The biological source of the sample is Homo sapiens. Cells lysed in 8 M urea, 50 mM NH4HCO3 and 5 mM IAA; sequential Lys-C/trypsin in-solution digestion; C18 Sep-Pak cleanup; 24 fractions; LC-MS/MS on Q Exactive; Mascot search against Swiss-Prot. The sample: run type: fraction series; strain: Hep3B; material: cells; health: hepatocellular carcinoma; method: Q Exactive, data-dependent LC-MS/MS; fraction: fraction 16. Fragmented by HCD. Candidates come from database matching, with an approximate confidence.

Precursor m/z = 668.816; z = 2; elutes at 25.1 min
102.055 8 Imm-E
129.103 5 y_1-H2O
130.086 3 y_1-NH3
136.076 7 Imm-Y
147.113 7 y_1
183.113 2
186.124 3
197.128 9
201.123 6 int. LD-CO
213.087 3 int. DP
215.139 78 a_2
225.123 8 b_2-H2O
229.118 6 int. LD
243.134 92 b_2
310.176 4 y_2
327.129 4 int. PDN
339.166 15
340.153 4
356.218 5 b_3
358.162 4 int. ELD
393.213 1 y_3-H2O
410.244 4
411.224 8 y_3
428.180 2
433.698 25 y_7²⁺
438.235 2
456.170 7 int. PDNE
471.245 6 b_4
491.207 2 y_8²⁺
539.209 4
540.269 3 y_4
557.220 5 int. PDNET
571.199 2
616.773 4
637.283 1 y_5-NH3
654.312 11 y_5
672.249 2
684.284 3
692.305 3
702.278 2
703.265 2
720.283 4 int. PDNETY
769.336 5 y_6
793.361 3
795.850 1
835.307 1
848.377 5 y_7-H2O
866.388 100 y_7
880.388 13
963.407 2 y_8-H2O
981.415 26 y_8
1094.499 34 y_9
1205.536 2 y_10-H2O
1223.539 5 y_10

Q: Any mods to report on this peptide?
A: Modifications to report: none.

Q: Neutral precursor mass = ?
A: With 1.00728 as the proton mass, (m/z − 1.00728) × 2 = 1335.617 Da.

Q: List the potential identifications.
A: LELDPDNETYK
Reliability: near certain

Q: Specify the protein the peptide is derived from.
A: Small glutamine-rich tetratricopeptide repeat-containing protein alpha (SGTA, O43765), residues 186 to 196.

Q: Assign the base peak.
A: m/z 866.388: y_7, the last 7 residues (PDNETYK), charge 1+.

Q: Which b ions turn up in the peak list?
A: b2, b3 and b4.

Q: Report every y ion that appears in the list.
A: y1, y2, y3, y4, y5, y6, y7, y8, y9 and y10.